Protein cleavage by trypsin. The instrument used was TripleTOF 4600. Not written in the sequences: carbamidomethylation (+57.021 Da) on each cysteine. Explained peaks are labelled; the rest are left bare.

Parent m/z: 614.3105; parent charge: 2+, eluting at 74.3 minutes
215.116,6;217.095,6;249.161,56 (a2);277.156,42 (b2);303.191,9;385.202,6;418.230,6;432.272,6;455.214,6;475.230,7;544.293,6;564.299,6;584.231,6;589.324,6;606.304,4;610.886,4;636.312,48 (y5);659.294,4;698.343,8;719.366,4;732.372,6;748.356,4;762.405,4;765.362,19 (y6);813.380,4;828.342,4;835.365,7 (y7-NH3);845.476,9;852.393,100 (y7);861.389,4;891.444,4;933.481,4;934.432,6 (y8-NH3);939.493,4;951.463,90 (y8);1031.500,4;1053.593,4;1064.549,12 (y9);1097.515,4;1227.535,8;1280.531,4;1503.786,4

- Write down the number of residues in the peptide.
  10 residues long.

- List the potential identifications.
  YLVSEGFEQR
Certainty: 0.99

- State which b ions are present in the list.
  b2.

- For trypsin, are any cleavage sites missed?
  The peptide contains none.

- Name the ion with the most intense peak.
  What appears at m/z 852.393 is y7, namely the last 7 residues (SEGFEQR), charge 1+.

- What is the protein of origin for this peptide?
  Protein HIRA (hira.L, A0A8J1L097), residues 942 to 951; the same sequence is also encoded elsewhere (other genes: 1).